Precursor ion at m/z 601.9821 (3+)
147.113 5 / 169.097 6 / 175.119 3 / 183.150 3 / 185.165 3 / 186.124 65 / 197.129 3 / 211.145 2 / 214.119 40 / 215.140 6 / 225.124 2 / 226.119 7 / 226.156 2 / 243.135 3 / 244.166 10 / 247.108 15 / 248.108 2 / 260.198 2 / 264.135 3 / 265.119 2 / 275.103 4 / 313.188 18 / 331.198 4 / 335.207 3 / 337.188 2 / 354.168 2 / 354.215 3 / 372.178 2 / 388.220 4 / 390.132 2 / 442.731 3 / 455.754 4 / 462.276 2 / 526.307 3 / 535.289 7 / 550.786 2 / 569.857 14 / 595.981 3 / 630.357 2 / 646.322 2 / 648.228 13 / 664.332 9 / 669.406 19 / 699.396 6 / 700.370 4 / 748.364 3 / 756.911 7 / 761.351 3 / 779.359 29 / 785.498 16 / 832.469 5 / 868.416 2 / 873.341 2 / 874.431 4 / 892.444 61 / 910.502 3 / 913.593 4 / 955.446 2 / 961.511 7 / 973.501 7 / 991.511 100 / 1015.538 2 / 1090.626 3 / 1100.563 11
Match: QYDGSDPQKPLLMAIK, probability 90%
Mods: none | Theoretical neutral mass: 1802.9237 Da | Observed mass: 1802.924 Da
Ions assigned: y1 = 147.113, y2 = 260.198, a2 = 264.135, b2-NH3 = 275.103, b3-NH3 = 390.132, y4 = 462.276, y10++ = 569.857, prec-H2O+++ = 595.981, b6-H2O = 648.228, y13++ = 699.396, y14++ = 756.911, y7 = 785.498, b8-H2O = 873.341, y8 = 913.593
Probably mixed in: NVVLDEFGSPK/2 at m/z 602.82, with b2 = 214.119, y2 = 244.166, b3 = 313.188, y3 = 331.198, y4 = 388.220, y5 = 535.289, y6 = 664.332, y7 = 779.359, b8 = 874.431, y8 = 892.444, y9 = 991.511

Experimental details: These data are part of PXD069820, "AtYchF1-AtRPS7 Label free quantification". Taxonomy: Arabidopsis thaliana. Sample conditions: material: whole seedlings; time: 11 days old. Digest: trypsin. Mass spectrometer: Orbitrap Fusion Lumos. Fragmentation method: HCD.